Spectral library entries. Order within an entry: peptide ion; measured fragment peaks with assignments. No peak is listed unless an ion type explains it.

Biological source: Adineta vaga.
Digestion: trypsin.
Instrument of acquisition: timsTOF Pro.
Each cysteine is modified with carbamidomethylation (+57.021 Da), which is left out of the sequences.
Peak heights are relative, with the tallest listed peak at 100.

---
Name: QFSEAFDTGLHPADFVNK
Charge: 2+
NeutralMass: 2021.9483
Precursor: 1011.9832
mz_array: [345.154, 431.191, 507.293, 546.223, 563.244, 766.374, 790.416, 825.345, 830.903, 874.423, 874.917, 909.460, 927.470, 1002.976, 1003.470, 1233.568, 1313.655]
intensity_array: [7, 5, 23, 8, 6, 7, 40, 6, 9, 11, 17, 9, 8, 25, 100, 9, 12]
label: ["b3-H2O", "int(PADF)", "y4", "b5-NH3", "b5", "y14++", "y7", "b7", "y15++", "y16++", "y16++ 13C", "y8-H2O", "y8", "p-H2O++", "p-NH3++", "b11", "y12"]
Estimated confidence: almost certain